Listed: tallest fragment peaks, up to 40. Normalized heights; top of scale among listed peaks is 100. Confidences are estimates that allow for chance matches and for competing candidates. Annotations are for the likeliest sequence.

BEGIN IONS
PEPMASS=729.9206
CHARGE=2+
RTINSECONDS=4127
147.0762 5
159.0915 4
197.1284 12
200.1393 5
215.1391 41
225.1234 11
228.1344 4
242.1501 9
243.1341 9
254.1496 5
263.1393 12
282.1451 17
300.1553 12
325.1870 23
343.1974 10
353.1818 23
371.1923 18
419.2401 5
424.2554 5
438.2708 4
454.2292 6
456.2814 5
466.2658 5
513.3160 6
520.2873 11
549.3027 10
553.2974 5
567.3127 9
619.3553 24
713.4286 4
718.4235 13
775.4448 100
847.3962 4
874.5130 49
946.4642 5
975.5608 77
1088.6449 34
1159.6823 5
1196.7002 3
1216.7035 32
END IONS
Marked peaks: [(263.1393, "y(2)+ +PF"), (419.2401, "y(3)+ +R"), (520.2873, "y(4)+ +T"), (619.3553, "y(5)+ +V"), (718.4235, "y(6)+ +V"), (775.4448, "y(7)+ +G"), (874.5130, "y(8)+ +V"), (975.5608, "y(9)+ +T"), (1088.6449, "y(10)+ +L"), (1159.6823, "y(11)+ +A"), (1216.7035, "y(12)+ +G"), (243.1341, "b(2)+ +EI"), (300.1553, "b(3)+ +G"), (371.1923, "b(4)+ +A"), (1196.7002, "b(12)+"), (225.1234, "b(2)-H2O+"), (282.1451, "b(3)-H2O+"), (353.1818, "b(4)-H2O+"), (466.2658, "b(5)-H2O+"), (567.3127, "b(6)-H2O+"), (215.1391, "a(2)+"), (343.1974, "a(4)+"), (242.1501, "internal IGA")]
Peptide: EIGALTVGVVTRPF 0.50 or ELGALTVGVVTRPF 0.50
Measured neutral mass: 1457.827 Da

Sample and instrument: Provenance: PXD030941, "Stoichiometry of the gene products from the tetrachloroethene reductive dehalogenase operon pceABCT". Taxonomy: Dehalobacter restrictus. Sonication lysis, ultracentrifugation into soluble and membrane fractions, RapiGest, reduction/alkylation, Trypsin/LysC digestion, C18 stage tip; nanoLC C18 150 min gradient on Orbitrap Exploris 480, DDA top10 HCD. Digestion protease: trypsin. Which instrument and fragmentation? Orbitrap Exploris 480 and HCD.